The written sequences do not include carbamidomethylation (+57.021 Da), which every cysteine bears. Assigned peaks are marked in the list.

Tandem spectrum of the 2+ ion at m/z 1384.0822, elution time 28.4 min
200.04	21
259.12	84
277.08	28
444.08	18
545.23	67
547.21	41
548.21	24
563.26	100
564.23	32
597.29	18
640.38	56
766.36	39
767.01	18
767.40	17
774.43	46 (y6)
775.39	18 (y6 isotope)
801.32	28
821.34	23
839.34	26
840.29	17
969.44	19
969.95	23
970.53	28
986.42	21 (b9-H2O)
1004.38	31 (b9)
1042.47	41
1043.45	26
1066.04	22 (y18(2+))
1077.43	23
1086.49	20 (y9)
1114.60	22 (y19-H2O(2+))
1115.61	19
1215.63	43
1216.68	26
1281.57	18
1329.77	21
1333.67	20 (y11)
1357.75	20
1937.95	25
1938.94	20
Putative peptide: FDSDGDGFYDSIDSCPSKPETWNK, probability 90%
Chemical formula: C120H167N29O45S | Calculated mass: 2766.1392 Da | Precursor error: +3.9 ppm | Bond coverage: 5 of 23 | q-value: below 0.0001 | From protein: Thrombospondin type 3 repeat (Nmar_1526, A9A4W8) | Position in protein: 647-670 | Taxon: Nitrosopumilus maritimus | Observed mass: 2766.150 Da

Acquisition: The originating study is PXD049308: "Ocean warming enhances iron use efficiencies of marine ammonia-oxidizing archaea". Source species: Nitrosopumilus maritimus SCM1. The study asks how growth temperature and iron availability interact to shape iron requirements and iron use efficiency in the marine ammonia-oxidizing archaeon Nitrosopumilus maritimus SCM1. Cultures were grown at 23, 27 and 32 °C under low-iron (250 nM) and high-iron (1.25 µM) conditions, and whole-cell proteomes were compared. Conditions of this sample: strain: SCM1; material: whole cells; medium: trace metal clean medium with 1 mM ammonia. Cleaved with trypsin. Instrument for these spectra: Orbitrap Fusion. MS2 resolution: low (0.5 m/z tolerance).